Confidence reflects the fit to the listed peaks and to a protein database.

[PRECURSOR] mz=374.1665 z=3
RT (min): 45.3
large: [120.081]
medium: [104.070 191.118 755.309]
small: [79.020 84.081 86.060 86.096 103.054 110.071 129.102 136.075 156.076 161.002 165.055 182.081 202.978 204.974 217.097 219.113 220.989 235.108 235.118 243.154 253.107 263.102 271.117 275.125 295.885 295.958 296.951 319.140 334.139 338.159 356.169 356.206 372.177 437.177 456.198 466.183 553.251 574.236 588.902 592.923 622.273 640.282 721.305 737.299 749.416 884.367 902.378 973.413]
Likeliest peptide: FAFDSPHHY (high)
Elemental formula: C54H65N13O14
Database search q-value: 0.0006
Protein match: Adenomatous polyposis coli protein (APC, P25054)
Residues: 1838-1846
Species: Homo sapiens
Neutral mass: 1119.478 Da
Order taken from the database: none
Fragment annotation: 110.071 [imm. H] | 120.081 [imm. F] | 136.075 [imm. Y] | 182.081 [y1+] | 191.118 [a2+] | 219.113 [b2+] | 235.108 [internal FD-CO] | 235.118 [internal PH] | 263.102 [internal FD] | 275.125 [internal HH] | 319.140 [y2+] | 334.139 [internal AFD] | 372.177 [internal PHH] | 437.177 [internal DSPH] | 456.198 [y3+] | 553.251 [y4+] | 622.273 [y5-H2O+] | 640.282 [y5+] | 737.299 [y6-H2O+] | 755.309 [y6+] | 884.367 [y7-H2O+] | 902.378 [y7+] | 973.413 [y8+]

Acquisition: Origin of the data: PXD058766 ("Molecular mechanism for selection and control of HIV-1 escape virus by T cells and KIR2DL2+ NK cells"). The study's record names Homo sapiens and Human immunodeficiency virus 1. Recorded for this sample: strain: CD4.221-C*12:02; material: B lymphoblastoid cells; treatment: HIV-1 NL4-3 infection; genotype: virus wild type; time: 3 days post infection; extract: HLA class I peptides (W6/32 immunoprecipitation); fraction: odd fraction pool. Enzyme field: none; sample not digested. Note that the instrument was Q Exactive HF.